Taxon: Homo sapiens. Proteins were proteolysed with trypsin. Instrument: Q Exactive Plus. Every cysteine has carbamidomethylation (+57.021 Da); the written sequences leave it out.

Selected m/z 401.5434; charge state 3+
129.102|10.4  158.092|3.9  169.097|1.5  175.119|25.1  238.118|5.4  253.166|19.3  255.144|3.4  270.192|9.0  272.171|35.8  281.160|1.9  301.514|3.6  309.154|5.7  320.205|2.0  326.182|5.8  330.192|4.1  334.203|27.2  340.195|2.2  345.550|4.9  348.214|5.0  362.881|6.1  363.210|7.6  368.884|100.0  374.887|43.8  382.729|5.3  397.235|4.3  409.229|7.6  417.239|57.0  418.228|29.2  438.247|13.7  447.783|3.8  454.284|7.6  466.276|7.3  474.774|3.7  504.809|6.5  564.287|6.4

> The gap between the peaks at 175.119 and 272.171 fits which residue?
The gap amounts to 97.052; the matching residue is proline (P) at residue mass 97.053.

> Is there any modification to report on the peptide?
Yes, it is modified: phosphorylation on S8.

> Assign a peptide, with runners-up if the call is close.
LRPSGRPS[+79.9663]PR, 0.99

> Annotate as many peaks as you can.
368.88 parent-H3PO4+++, 417.24 b8-H3PO4++, 272.17 y2, 418.23 y8-H3PO4++, 334.20 b6++, 175.12 y1, 253.17 b2-NH3, 438.25 y4-H3PO4, 270.19 b2, 382.73 b7++, 158.09 y1-NH3, 255.14 y2-NH3